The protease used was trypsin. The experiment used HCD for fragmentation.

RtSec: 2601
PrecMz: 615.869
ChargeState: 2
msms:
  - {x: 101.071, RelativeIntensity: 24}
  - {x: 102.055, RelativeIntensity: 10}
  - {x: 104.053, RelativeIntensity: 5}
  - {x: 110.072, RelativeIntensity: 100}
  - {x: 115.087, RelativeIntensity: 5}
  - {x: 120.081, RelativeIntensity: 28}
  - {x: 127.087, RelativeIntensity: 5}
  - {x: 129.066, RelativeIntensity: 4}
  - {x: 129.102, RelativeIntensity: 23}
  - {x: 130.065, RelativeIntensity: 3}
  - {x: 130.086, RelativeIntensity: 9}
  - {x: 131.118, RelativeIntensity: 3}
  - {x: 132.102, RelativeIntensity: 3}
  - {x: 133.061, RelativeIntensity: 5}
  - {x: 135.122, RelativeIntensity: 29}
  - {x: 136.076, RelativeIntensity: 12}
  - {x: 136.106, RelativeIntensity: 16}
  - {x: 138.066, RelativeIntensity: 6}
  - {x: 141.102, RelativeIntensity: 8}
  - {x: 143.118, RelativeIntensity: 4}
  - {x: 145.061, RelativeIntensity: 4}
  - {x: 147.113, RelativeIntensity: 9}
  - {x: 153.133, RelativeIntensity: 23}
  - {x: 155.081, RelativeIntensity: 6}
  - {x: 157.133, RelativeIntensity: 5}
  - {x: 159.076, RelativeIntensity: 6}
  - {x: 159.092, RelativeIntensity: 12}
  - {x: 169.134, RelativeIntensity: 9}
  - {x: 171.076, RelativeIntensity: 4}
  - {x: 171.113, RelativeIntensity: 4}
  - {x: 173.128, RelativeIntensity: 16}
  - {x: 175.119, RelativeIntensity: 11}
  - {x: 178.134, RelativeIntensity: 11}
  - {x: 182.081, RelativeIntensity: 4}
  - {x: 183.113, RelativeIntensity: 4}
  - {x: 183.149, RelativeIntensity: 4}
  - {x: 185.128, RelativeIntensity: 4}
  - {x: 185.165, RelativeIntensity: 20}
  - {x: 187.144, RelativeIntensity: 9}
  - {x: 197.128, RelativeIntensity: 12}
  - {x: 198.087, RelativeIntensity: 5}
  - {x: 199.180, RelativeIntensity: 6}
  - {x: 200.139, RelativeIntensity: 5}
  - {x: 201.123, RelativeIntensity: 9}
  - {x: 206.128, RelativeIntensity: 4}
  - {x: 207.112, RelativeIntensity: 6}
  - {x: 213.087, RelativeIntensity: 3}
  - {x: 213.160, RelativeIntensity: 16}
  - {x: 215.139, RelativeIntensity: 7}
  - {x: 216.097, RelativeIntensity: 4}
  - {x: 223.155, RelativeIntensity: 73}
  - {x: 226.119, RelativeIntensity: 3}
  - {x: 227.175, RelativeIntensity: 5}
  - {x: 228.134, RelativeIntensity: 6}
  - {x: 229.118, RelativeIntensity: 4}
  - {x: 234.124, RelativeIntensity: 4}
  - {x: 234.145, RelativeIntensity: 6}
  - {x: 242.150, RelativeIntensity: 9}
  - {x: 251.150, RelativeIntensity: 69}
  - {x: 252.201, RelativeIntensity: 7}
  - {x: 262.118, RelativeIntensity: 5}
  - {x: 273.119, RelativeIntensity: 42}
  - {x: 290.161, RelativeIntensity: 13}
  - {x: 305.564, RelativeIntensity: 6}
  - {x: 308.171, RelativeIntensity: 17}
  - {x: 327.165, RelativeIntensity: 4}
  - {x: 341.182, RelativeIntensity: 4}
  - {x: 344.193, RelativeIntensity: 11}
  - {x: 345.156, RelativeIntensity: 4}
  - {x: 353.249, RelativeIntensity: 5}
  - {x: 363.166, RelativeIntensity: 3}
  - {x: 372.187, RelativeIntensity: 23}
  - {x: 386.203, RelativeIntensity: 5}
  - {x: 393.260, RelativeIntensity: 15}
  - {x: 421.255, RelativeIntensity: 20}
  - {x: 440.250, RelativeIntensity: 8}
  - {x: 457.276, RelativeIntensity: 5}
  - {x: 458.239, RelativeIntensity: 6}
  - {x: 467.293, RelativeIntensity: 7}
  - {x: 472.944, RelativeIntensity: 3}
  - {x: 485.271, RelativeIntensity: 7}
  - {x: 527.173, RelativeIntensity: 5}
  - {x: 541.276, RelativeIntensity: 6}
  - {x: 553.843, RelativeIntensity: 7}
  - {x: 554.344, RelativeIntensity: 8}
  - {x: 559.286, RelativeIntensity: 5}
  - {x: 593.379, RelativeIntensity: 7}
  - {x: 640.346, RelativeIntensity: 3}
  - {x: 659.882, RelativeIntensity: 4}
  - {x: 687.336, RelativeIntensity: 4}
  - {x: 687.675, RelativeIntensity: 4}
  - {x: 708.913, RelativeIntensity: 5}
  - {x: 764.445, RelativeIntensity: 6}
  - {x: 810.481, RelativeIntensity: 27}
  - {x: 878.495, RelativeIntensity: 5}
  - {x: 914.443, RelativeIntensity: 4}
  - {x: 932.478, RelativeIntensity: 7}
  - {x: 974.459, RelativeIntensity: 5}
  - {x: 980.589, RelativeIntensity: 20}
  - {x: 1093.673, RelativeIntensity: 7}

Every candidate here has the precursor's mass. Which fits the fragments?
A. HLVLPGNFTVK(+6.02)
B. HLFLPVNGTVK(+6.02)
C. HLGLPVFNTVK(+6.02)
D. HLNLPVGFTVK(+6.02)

The answer is HLGLPVFNTVK(+6.02), option C.

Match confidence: high, 99%
Marked peaks:
* 110.07 = imm(H)
* 120.08 = imm(F)
* 135.12 = y1-H2O
* 136.11 = y1-NH3
* 143.12 = internal LG-CO
* 153.13 = y1
* 169.13 = internal PV-CO
* 171.11 = internal LG
* 173.13 = internal TV-CO
* 183.11 = internal TV-H2O
* 197.13 = internal PV
* 198.09 = internal NT-H2O
* 201.12 = internal TV
* 216.10 = internal NT
* 223.16 = a2
* 234.12 = internal FN-CO
* 251.15 = b2
* 252.20 = y2
* 262.12 = internal FN
* 290.16 = b3-H2O
* 308.17 = b3
* 345.16 = internal FNT-H2O
* 353.25 = y3
* 363.17 = internal FNT
* 393.26 = a4
* 421.26 = b4
* 458.24 = internal PVFN
* 467.29 = y4
* 559.29 = internal PVFNT
* 764.45 = b7
* 810.48 = y7
* 878.50 = b8
* 980.59 = y9
* 1093.67 = y10